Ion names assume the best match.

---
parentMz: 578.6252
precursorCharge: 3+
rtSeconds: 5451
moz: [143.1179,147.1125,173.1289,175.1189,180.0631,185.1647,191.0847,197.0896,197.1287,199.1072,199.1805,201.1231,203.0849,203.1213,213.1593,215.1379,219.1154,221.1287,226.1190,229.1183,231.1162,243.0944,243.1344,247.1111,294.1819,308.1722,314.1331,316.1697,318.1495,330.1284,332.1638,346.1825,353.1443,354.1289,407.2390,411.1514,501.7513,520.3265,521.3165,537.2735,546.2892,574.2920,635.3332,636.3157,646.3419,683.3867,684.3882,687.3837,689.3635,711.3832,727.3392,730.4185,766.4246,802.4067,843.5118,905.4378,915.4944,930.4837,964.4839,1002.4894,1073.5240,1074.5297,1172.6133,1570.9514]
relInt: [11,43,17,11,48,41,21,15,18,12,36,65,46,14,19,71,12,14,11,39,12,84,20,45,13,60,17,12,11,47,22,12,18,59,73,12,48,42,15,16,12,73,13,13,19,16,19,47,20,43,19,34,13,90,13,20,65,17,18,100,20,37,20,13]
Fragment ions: 147.11 y1 +K | 689.36 y5 | 905.44 y7 +TD | 1002.49 y8 +P | 501.75 y8 2+ | 1073.52 y9 +A | 537.27 y9 2+ | 1172.61 y10 +V | 203.08 b2 +MA | 316.17 b3 +I | 930.48 b9
Putative peptide: MAIVM(+15.99)VAPTDHLYEK
ID confidence: 98%
Other candidates: none
Elemental formula: C77H124N18O23S2 | Share of listed intensity explained: 18% | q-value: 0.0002 | From protein: Glutamine--fructose-6-phosphate aminotransferase [isomerizing] (glmS, A0A1Z3N4T2) | Neutral mass: 1732.854 Da | Residues whose order the peaks leave open: M1-A2, V4-M5, H11-E14

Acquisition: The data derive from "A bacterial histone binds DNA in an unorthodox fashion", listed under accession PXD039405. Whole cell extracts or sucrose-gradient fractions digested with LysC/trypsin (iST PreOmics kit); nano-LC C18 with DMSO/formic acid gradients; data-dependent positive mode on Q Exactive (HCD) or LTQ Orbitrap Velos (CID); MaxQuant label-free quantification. Experimental condition: organism: Bdellovibrio bacteriovorus; material: cells; extract: whole cell extract; method: Q Exactive, HCD, 120 min gradient. The digesting enzyme was trypsin. The spectra were recorded with HCD fragmentation.